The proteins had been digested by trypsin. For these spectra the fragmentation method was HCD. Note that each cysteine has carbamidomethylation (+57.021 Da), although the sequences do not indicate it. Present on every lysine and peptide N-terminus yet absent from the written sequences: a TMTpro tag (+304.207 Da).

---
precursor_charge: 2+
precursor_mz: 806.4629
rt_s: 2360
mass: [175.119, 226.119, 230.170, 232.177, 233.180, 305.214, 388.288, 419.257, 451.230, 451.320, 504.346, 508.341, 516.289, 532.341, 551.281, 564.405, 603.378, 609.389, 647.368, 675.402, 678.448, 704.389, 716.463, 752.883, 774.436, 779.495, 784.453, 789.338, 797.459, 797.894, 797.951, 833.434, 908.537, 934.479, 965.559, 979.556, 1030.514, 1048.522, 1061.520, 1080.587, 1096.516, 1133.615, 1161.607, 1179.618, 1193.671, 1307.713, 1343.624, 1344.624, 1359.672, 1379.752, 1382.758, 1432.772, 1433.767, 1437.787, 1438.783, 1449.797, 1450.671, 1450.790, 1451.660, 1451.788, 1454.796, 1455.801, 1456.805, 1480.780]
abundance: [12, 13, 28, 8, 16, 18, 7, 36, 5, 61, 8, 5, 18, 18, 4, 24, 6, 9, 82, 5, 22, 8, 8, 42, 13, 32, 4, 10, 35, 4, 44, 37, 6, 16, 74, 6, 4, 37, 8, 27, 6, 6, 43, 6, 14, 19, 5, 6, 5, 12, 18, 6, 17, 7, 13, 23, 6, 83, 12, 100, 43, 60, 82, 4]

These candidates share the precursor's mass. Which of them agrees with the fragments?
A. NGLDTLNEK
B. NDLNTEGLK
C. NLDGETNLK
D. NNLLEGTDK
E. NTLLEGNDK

NLDGETNLK, candidate C.

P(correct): 99%
Assignments: 305.214 = tag ion, 419.257 = b1, 451.320 = y1, 504.346 = a2, 532.341 = b2, 564.405 = y2, 647.368 = b3, 678.448 = y3, 704.389 = b4, 779.495 = y4, 797.459 = parent-H2O^2, 797.951 = parent-NH3^2, 833.434 = b5, 908.537 = y5, 934.479 = b6, 965.559 = y6, 1030.514 = b7-H2O, 1048.522 = b7, 1080.587 = y7, 1133.615 = a8, 1161.607 = b8, 1193.671 = y8